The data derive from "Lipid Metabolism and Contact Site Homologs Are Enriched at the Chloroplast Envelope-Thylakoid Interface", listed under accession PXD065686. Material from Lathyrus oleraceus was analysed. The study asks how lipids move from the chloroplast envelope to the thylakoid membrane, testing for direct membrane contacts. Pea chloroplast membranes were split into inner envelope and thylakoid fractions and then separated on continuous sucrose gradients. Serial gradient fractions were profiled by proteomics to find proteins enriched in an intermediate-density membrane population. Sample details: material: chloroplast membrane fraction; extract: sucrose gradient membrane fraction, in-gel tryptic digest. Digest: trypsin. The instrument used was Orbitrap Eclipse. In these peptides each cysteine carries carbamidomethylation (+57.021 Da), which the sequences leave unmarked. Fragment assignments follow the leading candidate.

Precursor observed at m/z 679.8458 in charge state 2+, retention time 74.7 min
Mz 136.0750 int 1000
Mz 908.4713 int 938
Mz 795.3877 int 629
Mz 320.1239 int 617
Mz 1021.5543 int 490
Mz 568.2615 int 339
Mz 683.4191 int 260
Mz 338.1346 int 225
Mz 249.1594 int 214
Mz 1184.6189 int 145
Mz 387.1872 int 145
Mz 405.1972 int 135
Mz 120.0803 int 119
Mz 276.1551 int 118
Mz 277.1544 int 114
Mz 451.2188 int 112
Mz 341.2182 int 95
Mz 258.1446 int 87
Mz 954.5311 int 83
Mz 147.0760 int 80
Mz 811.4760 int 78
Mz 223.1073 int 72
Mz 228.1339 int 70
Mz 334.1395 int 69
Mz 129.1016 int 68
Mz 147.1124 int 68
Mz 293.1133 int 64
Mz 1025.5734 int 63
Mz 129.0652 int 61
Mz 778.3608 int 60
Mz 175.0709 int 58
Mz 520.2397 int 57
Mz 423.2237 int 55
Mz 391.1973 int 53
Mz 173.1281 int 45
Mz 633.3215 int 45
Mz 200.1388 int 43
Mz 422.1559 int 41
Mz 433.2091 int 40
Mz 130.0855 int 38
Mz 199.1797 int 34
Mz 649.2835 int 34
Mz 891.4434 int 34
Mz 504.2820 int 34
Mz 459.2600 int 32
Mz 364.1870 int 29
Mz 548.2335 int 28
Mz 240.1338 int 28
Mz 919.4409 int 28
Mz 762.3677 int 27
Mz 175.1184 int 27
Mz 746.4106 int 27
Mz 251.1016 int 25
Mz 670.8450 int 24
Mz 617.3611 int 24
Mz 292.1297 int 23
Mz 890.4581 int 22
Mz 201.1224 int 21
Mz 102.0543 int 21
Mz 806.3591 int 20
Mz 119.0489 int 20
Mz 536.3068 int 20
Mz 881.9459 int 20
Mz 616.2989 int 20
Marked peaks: Imm-E 102.0543; y1-H2O 129.1016; y1-NH3 130.0855; Imm-Y 136.0750; a2 147.0760; y1 147.1124; b2 175.0709; internal-LN-CO 200.1388; internal-SY-CO 223.1073; internal-LN 228.1339; internal-YL-CO 249.1594; internal-SY 251.1016; y2-H2O 258.1446; y2 276.1551; internal-YL 277.1544; internal-YE 293.1133; b3-H2O 320.1239; b3 338.1346; internal-LLN 341.2182; internal-SYL 364.1870; y3-H2O 387.1872; internal-NLY 391.1973; y3 405.1972; internal-YEE 422.1559; a4 423.2237; b4-H2O 433.2091; b4 451.2188; internal-YLLN 504.2820; internal-NLYE 520.2397; y4 568.2615; precursor-H2O^2 670.8450; y6-NH3 778.3608; y6 795.3877; y7-H2O 890.4581; y7-NH3 891.4434; y7 908.4713; y8 1021.5543; y9 1184.6189
Suggested sequence: SSYLLNLYEEK
Posterior probability: 99%
Modifications: none | Theoretical neutral mass: 1357.6765 Da | Precursor error: +0.4 ppm | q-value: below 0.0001